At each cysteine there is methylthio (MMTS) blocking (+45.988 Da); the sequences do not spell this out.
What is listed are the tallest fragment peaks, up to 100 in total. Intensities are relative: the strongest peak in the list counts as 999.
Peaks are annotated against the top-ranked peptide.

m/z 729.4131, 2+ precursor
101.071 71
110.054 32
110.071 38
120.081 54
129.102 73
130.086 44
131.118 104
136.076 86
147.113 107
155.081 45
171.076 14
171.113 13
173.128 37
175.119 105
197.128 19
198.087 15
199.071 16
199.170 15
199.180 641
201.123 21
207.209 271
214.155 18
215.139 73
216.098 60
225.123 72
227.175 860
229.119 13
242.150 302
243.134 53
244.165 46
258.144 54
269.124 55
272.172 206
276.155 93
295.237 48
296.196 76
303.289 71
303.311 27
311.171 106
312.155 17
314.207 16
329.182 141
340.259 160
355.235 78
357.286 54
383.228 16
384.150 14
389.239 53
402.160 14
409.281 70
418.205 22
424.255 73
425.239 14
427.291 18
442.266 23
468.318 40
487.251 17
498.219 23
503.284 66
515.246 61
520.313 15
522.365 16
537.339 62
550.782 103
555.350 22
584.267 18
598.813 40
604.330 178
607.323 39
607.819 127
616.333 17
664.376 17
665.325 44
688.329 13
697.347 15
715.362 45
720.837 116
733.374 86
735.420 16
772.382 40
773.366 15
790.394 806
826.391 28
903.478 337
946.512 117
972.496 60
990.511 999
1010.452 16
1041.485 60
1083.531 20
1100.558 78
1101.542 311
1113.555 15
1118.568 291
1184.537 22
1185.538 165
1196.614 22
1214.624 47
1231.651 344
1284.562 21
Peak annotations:
Imm-Q 101.071
y1-H2O 129.102
y1-NH3 130.086
y1 147.113
int(IG) 171.113
int(SI-CO) 173.128
int(QS-H2O) 198.087
a2 199.180
int(SI) 201.123
int(LQ-CO) 214.155
int(IE-CO) 215.139
int(QS) 216.098
int(IE-H2O) 225.123
b2 227.175
int(LQ) 242.150
int(IE) 243.134
y2-H2O 258.144
y2 276.155
int(LQS-H2O) 311.171
int(LQS) 329.182
b3 340.259
int(LLQ) 355.235
y3 389.239
int(GETN) 402.160
int(LLQS) 442.266
b4 468.318
y9-NH3++ 487.251
y4 503.284
b5-H2O 537.339
y10-H2O++ 550.782
b5 555.350
y5 604.330
y11-H2O++ 607.323
y11-NH3++ 607.819
y11++ 616.333
y6-H2O 715.362
y6 733.374
y7-H2O 772.382
y7-NH3 773.366
y7 790.394
y8 903.478
y9-H2O 972.496
y9 990.511
y10-H2O 1100.558
y10-NH3 1101.542
y10 1118.568
y11-NH3 1214.624
y11 1231.651
First choice: LLLQSIGETNIEK, 99%
Modifications: none | Elemental formula: C64H112N16O22 | Share of listed intensity explained: 74% | Backbone bonds with an ion: 11 of 12 | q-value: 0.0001 | Species: Mus musculus | Residues whose order the peaks leave open: none

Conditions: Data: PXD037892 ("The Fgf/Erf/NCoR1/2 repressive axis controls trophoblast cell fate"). organism=Mus musculus. Conditions of this sample: strain: TSGFP trophoblast stem cell line; material: trophoblast stem cells; genotype: Tbl1x-3xFlag overexpression; treatment: PD0325901; dose: 3 µM; extract: anti-FLAG co-immunoprecipitation of nuclear extract, on-bead digest; method: Q Exactive HF. The peptides come from proteins digested with trypsin. How were the ions fragmented? By HCD.